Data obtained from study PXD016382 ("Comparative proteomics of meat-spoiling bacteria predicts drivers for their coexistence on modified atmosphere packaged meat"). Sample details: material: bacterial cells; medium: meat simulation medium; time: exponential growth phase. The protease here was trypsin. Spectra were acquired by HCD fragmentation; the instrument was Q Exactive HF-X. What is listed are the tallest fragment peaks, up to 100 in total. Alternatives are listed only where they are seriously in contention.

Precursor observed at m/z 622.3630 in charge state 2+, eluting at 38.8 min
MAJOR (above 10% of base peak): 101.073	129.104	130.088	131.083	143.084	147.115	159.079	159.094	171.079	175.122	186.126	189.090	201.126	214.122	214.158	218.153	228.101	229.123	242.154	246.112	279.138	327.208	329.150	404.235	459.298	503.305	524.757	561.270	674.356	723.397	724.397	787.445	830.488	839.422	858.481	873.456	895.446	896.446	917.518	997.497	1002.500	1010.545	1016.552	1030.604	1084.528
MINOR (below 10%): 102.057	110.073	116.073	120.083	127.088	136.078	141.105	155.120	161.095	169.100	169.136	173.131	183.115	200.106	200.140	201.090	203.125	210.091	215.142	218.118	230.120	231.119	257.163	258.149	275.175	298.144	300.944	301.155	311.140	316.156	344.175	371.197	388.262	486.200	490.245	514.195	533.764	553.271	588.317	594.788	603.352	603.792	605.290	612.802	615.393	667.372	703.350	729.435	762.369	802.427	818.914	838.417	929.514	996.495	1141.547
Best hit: NVISTNGVAIQK (firm)
PTMs: none | Mass error: +14.7 ppm | Intensity explained: 26% | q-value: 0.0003 | Protein: Glycoside hydrolase family 1 protein (CNY62_04770, A0A291C192) | Residues: 465-476 | Taxon: Brochothrix thermosphacta | Residues the ladder does not order: N1-V2, G7-V8
Fragment annotation: Imm-Q (101.073); y1-H2O (129.104); y1-NH3 (130.088); y1 (147.115); a2 (186.126); b2 (214.122); y2-H2O (257.163); y2-NH3 (258.149); y2 (275.175); b3 (327.208); y3 (388.262); y4 (459.298); y6 (615.393); y7 (729.435); y8 (830.488); y9 (917.518); y10 (1030.604)
Probably co-isolated: TGSTGDGYVWAK [z=2] - b2 (159.079); y2 (218.153); b3 (246.112); y3 (404.235); y4 (503.305); y6 (723.397); y7 (838.417); y8 (895.446); y9 (996.495)